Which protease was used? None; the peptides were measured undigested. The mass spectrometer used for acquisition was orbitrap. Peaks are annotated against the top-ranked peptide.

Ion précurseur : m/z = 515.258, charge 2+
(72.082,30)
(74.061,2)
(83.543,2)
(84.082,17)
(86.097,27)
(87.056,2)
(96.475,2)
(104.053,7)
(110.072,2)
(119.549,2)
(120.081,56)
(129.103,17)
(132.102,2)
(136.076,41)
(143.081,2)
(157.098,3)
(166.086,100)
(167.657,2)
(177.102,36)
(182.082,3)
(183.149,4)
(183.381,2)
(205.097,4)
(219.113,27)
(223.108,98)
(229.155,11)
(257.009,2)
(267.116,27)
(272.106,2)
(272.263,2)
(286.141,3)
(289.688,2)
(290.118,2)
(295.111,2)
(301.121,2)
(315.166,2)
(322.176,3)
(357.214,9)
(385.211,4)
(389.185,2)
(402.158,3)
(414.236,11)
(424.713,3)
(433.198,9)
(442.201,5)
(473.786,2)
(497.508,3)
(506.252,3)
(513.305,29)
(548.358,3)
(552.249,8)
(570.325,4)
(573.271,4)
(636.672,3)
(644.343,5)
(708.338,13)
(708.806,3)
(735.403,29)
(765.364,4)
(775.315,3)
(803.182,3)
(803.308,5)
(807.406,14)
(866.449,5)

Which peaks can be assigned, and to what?
166.09 [y1], 223.11 [y2], 120.08 [imm F], 136.08 [imm Y], 72.08 [imm V], 735.40 [y7], 267.12 [a2], 129.10 [internal VG-CO], 84.08 [imm K-NH3], 807.41 [b7], 708.34 [b6], 414.24 [internal KEVG], 357.21 [internal KEV], 552.25 [b4], 104.05 [imm M], 866.45 [y8], 205.10 [y2-H2O], 385.21 [internal EVGV], 157.10 [internal VG], 506.25 [precursor-H2O^2+], 322.18 [y3], 286.14 [internal EVG], 295.11 [b2], 389.19 [internal MKE]

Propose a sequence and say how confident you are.
#1 YMKEVGVGF [99%]

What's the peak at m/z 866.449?
Peak m/z 866.449 -> y8: the last 8 residues (MKEVGVGF), charge 1+.

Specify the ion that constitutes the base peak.
m/z 166.086 = y1; the last residue (F), charge 1+.